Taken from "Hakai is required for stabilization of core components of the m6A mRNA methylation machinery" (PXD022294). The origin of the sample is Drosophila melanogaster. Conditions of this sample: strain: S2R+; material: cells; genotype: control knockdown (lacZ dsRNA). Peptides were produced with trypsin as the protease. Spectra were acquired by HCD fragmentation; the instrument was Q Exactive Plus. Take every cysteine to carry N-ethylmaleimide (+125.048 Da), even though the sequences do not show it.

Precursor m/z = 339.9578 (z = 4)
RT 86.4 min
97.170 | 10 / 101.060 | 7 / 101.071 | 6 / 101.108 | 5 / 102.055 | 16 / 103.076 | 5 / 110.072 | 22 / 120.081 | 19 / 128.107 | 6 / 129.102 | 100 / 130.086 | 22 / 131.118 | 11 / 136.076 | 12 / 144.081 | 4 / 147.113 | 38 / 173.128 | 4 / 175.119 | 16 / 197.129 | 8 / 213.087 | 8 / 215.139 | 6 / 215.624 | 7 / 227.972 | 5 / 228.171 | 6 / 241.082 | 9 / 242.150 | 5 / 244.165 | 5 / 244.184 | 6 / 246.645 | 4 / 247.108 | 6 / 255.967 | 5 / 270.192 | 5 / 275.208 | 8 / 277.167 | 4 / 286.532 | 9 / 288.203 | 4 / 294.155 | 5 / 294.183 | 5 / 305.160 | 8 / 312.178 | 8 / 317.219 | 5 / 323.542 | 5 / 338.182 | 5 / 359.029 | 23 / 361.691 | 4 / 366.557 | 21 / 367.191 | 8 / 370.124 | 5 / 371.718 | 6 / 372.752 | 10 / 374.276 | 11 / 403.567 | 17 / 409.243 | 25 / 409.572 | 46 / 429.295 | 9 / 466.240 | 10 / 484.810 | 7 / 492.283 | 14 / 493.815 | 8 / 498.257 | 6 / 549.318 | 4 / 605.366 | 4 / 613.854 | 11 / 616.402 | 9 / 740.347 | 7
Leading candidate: LQEELKELVKK
How sure: 99%
PTMs: none; Precursor error: -0.2 ppm; Explained intensity: 39%; Cleavages seen: 9 of 10; Taxon: Drosophila melanogaster
Fragment annotation: 101.071 is imm. Q, 101.108 is imm. K, 102.055 is imm. E, 129.102 is y1-H2O, 130.086 is y1-NH3, 147.113 is y1, 242.150 is b2, 244.184 is y4++, 275.208 is y2, 286.532 is y7+++, 372.752 is y6++, 374.276 is y3, 429.295 is y7++, 484.810 is y8-H2O++, 493.815 is y8++, 613.854 is y10-NH3++, 616.402 is y5